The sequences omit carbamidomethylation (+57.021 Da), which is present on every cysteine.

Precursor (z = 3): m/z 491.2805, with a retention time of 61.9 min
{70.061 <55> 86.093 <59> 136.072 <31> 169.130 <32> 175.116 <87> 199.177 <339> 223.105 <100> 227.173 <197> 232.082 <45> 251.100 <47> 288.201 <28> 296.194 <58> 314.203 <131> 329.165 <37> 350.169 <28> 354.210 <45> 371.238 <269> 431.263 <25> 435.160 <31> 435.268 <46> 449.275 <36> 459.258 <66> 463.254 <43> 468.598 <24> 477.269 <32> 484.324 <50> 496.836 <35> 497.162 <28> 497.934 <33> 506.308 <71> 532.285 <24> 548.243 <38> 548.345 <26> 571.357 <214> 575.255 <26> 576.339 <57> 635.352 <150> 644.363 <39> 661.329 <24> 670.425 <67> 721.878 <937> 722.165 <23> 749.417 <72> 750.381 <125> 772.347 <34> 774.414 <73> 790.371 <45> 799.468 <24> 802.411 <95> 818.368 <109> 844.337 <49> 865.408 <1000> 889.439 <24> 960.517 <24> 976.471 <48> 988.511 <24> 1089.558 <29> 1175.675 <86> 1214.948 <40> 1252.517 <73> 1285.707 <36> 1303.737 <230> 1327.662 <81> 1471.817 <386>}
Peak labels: 354.210 = y3-NH3, 371.238 = y3, 459.258 = y8-NH3^2, 484.324 = y4, 571.357 = y5, 670.425 = y6, 774.414 = a7, 802.411 = b7, 960.517 = a9, 988.511 = b9, 1175.675 = y10, 1303.737 = y11, 1471.817 = prec
Best match: APQQILEVSLPVR plus a sodium ion in place of a proton (+21.982 Da), site not determined (very likely, 90%)
Source protein: Glutamate dehydrogenase (CPM_1207, A0A1N5V2F4); Protein's organism: Cuniculiplasma divulgatum; Neutral mass: 1470.820 Da

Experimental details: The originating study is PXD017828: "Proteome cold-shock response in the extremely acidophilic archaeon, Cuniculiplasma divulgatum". The analysed material came from Cuniculiplasma divulgatum. Cells bead-beaten in ammonium bicarbonate with protease inhibitors; RapiGest denaturation, DTT/iodoacetamide, overnight trypsin digestion; glycophosphorylase B standard spiked; nanoACQUITY UPLC with SYNAPT G2-Si label-free quantification. Sample details: strain: S5 (JCM 30642T); material: cells; medium: modified DSMZ medium 88. Protease: trypsin.